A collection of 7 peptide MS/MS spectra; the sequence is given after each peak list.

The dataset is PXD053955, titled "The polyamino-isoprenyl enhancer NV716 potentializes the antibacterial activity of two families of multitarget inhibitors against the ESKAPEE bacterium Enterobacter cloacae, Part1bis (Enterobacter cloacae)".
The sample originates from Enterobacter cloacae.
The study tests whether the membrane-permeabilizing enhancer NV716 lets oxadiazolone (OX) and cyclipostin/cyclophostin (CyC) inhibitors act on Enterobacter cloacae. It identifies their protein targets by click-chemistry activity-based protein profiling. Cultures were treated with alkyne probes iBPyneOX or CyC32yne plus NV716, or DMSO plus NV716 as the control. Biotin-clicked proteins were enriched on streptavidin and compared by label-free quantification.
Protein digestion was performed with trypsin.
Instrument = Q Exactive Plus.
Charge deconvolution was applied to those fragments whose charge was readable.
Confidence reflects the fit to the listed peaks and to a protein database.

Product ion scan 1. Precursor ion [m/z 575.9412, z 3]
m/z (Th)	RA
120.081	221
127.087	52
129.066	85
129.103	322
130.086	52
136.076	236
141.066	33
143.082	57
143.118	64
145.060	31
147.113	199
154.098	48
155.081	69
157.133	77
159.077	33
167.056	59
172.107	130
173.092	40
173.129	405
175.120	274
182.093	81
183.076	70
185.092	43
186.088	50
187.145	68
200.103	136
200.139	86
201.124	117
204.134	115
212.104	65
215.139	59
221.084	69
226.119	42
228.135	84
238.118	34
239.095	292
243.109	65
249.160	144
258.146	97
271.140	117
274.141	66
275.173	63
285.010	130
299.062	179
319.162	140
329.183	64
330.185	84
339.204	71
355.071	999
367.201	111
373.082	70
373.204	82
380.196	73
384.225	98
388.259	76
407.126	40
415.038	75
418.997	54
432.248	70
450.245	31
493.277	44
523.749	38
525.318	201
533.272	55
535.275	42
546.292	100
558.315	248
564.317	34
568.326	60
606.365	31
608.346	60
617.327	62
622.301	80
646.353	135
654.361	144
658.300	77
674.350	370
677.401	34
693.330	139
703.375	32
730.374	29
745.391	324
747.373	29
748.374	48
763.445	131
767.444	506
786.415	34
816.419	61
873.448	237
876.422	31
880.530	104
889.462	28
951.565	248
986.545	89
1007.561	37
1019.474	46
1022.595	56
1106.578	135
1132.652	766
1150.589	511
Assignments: 147.11 is y1 +K, 204.13 is y2 +G, 319.16 is y3 +D, 432.25 is y4 +I, 546.29 is y5 +N, 617.33 is y6 +A, 674.35 is y7 +G, 745.39 is y8 +A, 816.42 is y9 +A, 159.08 is b1 +[Carbamidomethyl]-T, 258.15 is b2 +V, 329.18 is b3 +A, 129.10 is y1-H2O, 130.09 is y1-NH3, 120.08 is F immonium
Match: [Carbamidomethyl]-TVATMSDFAAGANIDGK
Reliability: 85%

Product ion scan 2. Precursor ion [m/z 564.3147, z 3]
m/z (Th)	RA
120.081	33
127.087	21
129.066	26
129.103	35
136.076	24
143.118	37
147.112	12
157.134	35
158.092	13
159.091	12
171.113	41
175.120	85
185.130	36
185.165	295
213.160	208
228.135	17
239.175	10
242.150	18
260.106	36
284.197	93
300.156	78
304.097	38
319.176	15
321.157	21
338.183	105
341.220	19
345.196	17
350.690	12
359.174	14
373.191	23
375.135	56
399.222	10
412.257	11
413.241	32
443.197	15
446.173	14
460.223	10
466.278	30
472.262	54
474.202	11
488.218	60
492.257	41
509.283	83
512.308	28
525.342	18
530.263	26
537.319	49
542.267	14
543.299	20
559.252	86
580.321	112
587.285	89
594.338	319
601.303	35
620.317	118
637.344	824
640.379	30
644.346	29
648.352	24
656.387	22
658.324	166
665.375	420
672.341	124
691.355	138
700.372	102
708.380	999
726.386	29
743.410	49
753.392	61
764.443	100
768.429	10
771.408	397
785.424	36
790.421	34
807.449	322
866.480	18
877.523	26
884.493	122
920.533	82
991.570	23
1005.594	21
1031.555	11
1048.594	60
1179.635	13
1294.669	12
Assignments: 175.12 is y1 +R, 338.18 is y2 +Y, 509.28 is y3 +K[Carbamyl], 580.32 is y4 +A, 637.34 is y5 +G, 319.18 is y5 2+, 708.38 is y6 +A, 807.45 is y7 +V, 920.53 is y8 +L, 991.57 is y9 +A, 1048.59 is y10 +G, 1179.64 is y11 +M, 1294.67 is y12 +D, 213.16 is b2 +VL, 284.20 is b3 +A, 512.31 is b5 +LD, 700.37 is b7 +MG, 771.41 is b8 +A, 884.49 is b9 +L, 158.09 is y1-NH3, 321.16 is y2-NH3, 492.26 is y3-NH3, 620.32 is y5-NH3, 691.36 is y6-NH3, 790.42 is y7-NH3, 753.39 is b8-H2O, 866.48 is b9-H2O, 185.17 is a2, 743.41 is a8, 129.07 is internal GA, 143.12 is internal VA-CO, 157.13 is internal LA-CO, 171.11 is internal VA, 185.13 is internal LA, 228.14 is internal VAG, 242.15 is internal GAL, 260.11 is internal MGA, 300.16 is internal ALD, 304.10 is internal DMG, 341.22 is internal GALV, 373.19 is internal MGAL, 375.14 is internal DMGA, 413.24 is internal LALD, 136.08 is Y immonium
Match: VLALDMGALVAGAK[Carbamyl]YR
Reliability: 90%

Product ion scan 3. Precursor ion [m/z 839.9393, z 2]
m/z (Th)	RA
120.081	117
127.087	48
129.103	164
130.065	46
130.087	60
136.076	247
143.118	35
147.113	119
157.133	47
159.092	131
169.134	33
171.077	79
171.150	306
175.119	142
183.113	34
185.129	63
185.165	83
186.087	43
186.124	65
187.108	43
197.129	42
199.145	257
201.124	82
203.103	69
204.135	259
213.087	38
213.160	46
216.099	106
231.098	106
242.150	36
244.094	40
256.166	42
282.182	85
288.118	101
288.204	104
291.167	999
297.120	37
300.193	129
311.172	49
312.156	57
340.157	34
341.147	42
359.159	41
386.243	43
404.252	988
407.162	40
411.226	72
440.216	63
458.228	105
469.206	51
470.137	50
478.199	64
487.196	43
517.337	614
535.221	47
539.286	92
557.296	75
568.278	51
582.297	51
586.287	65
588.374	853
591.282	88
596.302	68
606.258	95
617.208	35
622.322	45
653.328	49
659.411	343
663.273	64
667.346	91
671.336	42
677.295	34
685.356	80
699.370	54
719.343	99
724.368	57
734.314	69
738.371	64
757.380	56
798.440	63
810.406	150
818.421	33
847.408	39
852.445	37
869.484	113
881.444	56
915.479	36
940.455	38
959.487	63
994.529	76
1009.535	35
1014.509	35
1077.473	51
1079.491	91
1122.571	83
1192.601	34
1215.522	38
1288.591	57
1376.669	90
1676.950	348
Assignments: 147.11 is y1 +K, 204.14 is y2 +G, 291.17 is y3 +S, 404.25 is y4 +L, 517.34 is y5 +L, 588.37 is y6 +A, 659.41 is y7 +A, 810.41 is y8 +C[Trioxidation], 881.44 is y9 +A, 994.53 is y10 +L, 199.15 is b2 +VV, 300.19 is b3 +T, 557.30 is b6 +EGA, 685.36 is b8 +GA, 798.44 is b9 +L, 869.48 is b10 +A, 129.10 is y1-H2O, 130.09 is y1-NH3, 186.12 is y2-H2O, 187.11 is y2-NH3, 386.24 is y4-H2O, 282.18 is b3-H2O, 411.23 is b4-H2O, 539.29 is b6-H2O, 596.30 is b7-H2O, 667.35 is b8-H2O, 171.15 is a2, 157.13 is internal AL-CO, 183.11 is internal VT-H2O, 185.13 is internal AL, 186.09 is internal GAG, 201.12 is internal VT, 203.10 is internal TE-CO, 213.09 is internal TE-H2O, 231.10 is internal TE, 242.15 is internal GAL, 256.17 is internal ALA, 288.12 is internal TEG, 359.16 is internal TEGA, 407.16 is internal ALAC[Trioxidation]
Match: VVTEGAGALAC[Trioxidation]AALLSGK
Reliability: 90%

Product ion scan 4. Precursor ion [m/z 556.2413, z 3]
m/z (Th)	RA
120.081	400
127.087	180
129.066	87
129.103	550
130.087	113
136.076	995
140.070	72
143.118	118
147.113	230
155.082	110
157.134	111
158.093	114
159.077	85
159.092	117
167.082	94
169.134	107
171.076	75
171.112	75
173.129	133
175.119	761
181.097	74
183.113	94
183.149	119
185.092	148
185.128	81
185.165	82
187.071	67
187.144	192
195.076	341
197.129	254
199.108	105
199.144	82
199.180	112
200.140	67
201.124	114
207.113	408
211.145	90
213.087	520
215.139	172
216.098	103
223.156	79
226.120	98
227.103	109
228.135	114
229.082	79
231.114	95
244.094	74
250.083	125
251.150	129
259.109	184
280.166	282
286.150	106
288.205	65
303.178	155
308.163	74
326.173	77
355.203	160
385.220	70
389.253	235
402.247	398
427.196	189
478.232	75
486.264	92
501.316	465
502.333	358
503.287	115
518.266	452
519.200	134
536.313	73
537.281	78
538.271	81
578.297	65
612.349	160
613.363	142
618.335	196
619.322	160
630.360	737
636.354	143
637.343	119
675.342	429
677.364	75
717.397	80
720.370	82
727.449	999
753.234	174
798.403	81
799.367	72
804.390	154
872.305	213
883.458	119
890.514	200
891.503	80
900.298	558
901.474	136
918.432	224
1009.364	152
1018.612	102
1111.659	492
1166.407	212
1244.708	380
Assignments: 175.12 is y1 +R, 303.18 is y2 +Q, 402.25 is y3 +V, 501.32 is y4 +V, 630.36 is y5 +E, 753.23 is b6, 900.30 is b7 +F, 1166.41 is b9 +HE, 158.09 is y1-NH3, 286.15 is y2-NH3, 385.22 is y3-NH3, 612.35 is y5-H2O, 207.11 is a2, 872.31 is a7, 120.08 is F immonium, 136.08 is Y immonium
Match: AYESYDFHEVVQR and an aluminium ion in place of three protons (+23.958 Da), position not fixed by the fragments
Reliability: 90%

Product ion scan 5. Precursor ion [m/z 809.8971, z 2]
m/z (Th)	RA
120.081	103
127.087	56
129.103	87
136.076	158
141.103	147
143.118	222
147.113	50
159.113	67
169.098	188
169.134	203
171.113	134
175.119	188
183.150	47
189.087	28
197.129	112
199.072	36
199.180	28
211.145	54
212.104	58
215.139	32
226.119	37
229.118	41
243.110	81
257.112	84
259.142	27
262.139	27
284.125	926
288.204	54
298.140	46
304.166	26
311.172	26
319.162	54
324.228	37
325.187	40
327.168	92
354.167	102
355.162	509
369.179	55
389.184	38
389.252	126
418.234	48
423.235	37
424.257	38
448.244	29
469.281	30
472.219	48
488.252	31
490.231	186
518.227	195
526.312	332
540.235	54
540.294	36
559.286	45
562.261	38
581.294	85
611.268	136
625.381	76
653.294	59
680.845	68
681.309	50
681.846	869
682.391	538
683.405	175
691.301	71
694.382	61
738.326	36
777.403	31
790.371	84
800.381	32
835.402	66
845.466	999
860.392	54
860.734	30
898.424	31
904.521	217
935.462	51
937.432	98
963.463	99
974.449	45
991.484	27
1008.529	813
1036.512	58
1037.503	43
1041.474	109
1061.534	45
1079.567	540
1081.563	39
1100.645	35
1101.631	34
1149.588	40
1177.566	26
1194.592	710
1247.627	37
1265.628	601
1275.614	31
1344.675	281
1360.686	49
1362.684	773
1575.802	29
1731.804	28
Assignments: 175.12 is y1 +R, 288.20 is y2 +L, 389.25 is y3 +T, 526.31 is y4 +H, 625.38 is y5 +V, 845.47 is y7 +YG, 423.24 is y7 2+, 1008.53 is y8 +Y, 1079.57 is y9 +A, 1194.59 is y10 +D, 1265.63 is y11 +A, 1362.68 is y12 +P, 681.85 is y12 2+, 257.11 is b2 +[Formyl]-EV, 354.17 is b3 +P, 540.24 is b5 +AD, 611.27 is b6 +A, 1177.57 is y10-NH3, 1247.63 is y11-H2O, 1344.68 is y12-H2O, 229.12 is a2, 141.10 is internal PA-CO, 169.10 is internal PA, 169.13 is internal VP-CO, 197.13 is internal VP, 215.14 is internal TL, 284.13 is internal PAD, 355.16 is internal PADA, 518.23 is internal PADAY, 136.08 is Y immonium
Match: [Formyl]-EVPADAYYGVHTLR
Reliability: 90%

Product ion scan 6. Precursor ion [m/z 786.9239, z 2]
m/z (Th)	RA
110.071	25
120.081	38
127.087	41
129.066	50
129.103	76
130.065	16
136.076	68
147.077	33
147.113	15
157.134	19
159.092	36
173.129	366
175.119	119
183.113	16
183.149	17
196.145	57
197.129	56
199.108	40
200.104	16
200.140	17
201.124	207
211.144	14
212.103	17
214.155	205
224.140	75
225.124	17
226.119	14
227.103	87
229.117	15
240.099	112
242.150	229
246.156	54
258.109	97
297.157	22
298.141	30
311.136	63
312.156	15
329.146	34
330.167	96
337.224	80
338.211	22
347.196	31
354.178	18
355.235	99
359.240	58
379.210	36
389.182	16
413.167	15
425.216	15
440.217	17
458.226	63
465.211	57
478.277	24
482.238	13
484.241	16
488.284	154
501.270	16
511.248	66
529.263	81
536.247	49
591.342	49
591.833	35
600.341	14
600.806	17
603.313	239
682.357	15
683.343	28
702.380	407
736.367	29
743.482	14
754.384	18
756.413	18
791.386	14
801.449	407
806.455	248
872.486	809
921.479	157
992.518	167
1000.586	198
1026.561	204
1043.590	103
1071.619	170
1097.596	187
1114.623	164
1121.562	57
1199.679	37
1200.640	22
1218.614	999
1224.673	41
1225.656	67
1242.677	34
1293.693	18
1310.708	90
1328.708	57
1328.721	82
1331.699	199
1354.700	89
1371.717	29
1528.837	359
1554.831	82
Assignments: 175.12 is y1 +R, 379.21 is y3 +GF, 478.28 is y4 +V, 806.46 is y7 +SQI, 921.48 is y8 +N[Deamidated], 992.52 is y9 +A, 1121.56 is y10 +E, 1218.61 is y11 +P, 1331.70 is y12 +L, 242.15 is b2 +QI, 355.24 is b3 +L, 600.81 is y11-H2O 2+, 224.14 is b2-H2O, 225.12 is b2-NH3, 337.22 is b3-H2O, 338.21 is b3-NH3, 214.16 is a2, 298.14 is internal PEA, 413.17 is internal PEAN[Deamidated], 120.08 is F immonium
Match: QILPEAN[Deamidated]SQIVGFR
Reliability: 99%

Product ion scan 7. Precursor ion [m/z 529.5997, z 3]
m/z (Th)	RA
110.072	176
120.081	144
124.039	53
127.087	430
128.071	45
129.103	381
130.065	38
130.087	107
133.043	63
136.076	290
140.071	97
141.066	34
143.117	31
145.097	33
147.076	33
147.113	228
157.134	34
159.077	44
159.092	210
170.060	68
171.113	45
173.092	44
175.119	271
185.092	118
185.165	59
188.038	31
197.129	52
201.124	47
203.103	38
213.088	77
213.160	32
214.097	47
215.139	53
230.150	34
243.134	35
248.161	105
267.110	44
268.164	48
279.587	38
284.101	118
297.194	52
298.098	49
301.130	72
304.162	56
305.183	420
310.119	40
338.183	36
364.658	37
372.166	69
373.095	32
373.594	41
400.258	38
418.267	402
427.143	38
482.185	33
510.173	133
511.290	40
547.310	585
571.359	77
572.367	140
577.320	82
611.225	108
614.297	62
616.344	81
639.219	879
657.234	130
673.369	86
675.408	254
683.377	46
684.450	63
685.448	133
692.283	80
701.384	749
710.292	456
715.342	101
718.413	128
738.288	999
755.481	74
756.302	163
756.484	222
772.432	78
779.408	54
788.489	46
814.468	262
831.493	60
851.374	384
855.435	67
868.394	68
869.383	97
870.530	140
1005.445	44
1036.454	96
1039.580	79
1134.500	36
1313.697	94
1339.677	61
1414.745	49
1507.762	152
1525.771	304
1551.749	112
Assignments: 147.11 is y1 +K, 248.16 is y2 +T, 305.18 is y3 +G, 418.27 is y4 +L, 547.31 is y5 +E, 718.41 is y6 +K[Carbamyl], 831.49 is y7 +L, 657.23 is b5, 756.30 is b6 +V, 869.38 is b7 +L, 129.10 is y1-H2O, 130.09 is y1-NH3, 230.15 is y2-H2O, 400.26 is y4-H2O, 201.12 is y4-NH3 2+, 701.38 is y6-NH3, 814.47 is y7-NH3, 1339.68 is y11-NH3, 213.09 is b2-H2O, 510.17 is b4-H2O, 639.22 is b5-H2O, 738.29 is b6-H2O, 851.37 is b7-H2O, 203.10 is a2, 141.07 is internal GT-H2O, 143.12 is internal LG-CO, 159.08 is internal GT, 171.11 is internal LG, 185.17 is internal VL-CO, 213.16 is internal VL, 215.14 is internal EL-CO, 243.13 is internal EL, 267.11 is internal HE, 298.10 is internal C[Carbamidomethyl]H, 427.14 is internal C[Carbamidomethyl]HE, 110.07 is H immonium, 133.04 is C(cam) immonium
Match: ETC[Carbamidomethyl]HEVLK[Carbamyl]ELGTK
Reliability: 90%